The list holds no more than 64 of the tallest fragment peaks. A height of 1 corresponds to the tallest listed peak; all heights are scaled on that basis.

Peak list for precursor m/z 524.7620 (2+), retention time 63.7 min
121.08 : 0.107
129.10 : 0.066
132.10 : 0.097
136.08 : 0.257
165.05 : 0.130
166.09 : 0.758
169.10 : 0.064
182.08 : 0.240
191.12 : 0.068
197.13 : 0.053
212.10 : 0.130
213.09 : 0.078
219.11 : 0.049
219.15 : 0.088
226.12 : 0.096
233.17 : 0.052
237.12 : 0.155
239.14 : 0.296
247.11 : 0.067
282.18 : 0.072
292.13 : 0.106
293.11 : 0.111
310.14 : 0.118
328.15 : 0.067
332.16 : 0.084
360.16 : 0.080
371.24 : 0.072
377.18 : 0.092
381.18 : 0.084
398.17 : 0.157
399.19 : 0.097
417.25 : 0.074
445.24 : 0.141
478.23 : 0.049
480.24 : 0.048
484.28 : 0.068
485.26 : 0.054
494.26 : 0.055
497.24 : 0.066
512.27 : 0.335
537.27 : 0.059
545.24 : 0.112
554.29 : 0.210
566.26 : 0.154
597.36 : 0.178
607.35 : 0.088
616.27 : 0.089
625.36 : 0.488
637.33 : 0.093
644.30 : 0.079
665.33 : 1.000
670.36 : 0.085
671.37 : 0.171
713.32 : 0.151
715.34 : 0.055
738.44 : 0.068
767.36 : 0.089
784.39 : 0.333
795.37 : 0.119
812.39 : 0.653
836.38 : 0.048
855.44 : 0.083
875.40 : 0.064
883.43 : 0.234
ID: VPAPDGQFAF
Posterior probability: 99%
Calculated mass: 1047.5025 Da
Mass error: +6.6 ppm
Bonds covered: 6 of 9
Protein's organism: Homo sapiens
Observed mass: 1047.509 Da
Labelled peaks:
665.33: b7
166.09: y1
812.39: b8
883.43: b9
398.17: internal-PDGQ
237.12: y2
566.26: internal-PAPDGQ
795.37: b8-NH3
545.24: internal-PDGQF
637.33: a7
616.27: internal-PDGQFA
381.18: internal-PAPD
855.44: a9
537.27: b6
197.13: b2
219.11: y2-H2O
480.24: b5
Another precursor seems to contribute: YPALPQPNF, charge 2, m/z 523.77; its peaks: b3 332.16, y3 377.18, b4 445.24, b6 670.36

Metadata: Source organism: Homo sapiens. Experimental condition: strain: C1R.B*35:01; material: B-lymphoblastoid cells; genotype: transfected with HLA-B*35:01; treatment: uninfected; extract: HLA class I peptides immunopurified with W6/32 antibody; fraction: pool 2. No protease was added before measurement. MS used: Q Exactive.